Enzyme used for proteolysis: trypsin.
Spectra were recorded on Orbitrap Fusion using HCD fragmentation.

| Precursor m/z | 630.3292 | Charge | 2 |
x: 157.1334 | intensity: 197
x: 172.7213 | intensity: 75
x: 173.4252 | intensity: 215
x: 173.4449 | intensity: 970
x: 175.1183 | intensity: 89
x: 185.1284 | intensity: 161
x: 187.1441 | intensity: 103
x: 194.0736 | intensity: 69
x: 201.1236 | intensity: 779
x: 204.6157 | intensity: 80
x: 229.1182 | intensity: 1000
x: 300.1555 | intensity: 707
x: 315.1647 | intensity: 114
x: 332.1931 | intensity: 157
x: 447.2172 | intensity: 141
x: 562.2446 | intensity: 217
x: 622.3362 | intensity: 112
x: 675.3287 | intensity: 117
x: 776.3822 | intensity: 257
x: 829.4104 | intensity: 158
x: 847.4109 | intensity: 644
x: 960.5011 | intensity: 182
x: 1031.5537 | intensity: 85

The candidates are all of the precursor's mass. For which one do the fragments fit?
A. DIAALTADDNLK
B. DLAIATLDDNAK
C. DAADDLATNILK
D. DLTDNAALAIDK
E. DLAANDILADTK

Selected: B, DLAIATLDDNAK. The b and y ion matches total 6 for A, 10 for B, 0 for C, 2 for D and 4 for E.

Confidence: confident
Fragment annotation:
332.19: y3
447.22: y4
562.24: y5
675.33: y6
776.38: y7
847.41: y8
960.50: y9
1031.55: y10
229.12: b2
300.16: b3
315.16: y3-NH3
829.41: y8-H2O
201.12: a2
157.13: internal LA-CO
185.13: internal LA